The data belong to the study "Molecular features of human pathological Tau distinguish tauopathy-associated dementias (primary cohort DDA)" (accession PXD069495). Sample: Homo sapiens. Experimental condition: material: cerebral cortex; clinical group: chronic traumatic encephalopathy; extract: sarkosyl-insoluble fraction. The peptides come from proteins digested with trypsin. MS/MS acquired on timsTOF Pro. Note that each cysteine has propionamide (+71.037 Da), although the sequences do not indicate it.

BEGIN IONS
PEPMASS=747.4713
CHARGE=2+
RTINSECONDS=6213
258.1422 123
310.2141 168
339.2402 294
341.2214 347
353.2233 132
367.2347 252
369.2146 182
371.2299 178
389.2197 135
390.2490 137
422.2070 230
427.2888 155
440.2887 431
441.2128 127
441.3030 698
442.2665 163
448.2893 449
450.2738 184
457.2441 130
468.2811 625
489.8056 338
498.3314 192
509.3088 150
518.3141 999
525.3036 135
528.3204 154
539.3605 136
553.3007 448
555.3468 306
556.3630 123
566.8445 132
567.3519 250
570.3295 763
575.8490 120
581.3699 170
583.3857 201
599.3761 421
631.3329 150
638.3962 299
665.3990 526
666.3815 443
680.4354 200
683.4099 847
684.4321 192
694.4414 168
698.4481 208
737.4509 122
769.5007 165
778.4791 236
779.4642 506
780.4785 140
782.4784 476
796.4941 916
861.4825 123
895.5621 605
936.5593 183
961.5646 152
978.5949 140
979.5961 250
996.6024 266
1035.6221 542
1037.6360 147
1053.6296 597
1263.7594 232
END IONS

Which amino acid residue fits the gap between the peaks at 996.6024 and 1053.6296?
Observed 57.0272, residue mass 57.0215, matched to glycine (G).

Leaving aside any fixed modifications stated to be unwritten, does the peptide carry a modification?
No, none.

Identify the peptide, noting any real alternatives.
* QLASGLLLVTGPLVL 0.99

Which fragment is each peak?
PLV internal 310.21
GPLV internal 367.23
TGPL internal 369.21
SGLL internal 371.23
LLVT internal 427.29
y(4) 441.30
b(5) 457.24
y(5) 498.33
b(6)-NH3 553.30
b(6) 570.33
y(6)-H2O 581.37
y(6) 599.38
b(7)-H2O 665.40
b(7)-NH3 666.38
y(7)-H2O 680.44
b(7) 683.41
y(7) 698.45
b(8)-H2O 778.48
b(8)-NH3 779.46
b(8) 796.49
b(9) 895.56
b(10)-H2O 978.59
b(10)-NH3 979.60
b(10) 996.60
b(11)-H2O 1035.62
b(11) 1053.63
b(13) 1263.76

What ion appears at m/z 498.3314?
The signal at m/z 498.3314 corresponds to y(5), namely the last 5 residues (GPLVL), charge 1+.

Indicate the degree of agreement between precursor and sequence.
The calculated value is m/z 747.4687, and the resulting error is +3.5 ppm.

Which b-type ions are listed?
b5, b6, b7, b8, b9, b10, b11 and b13.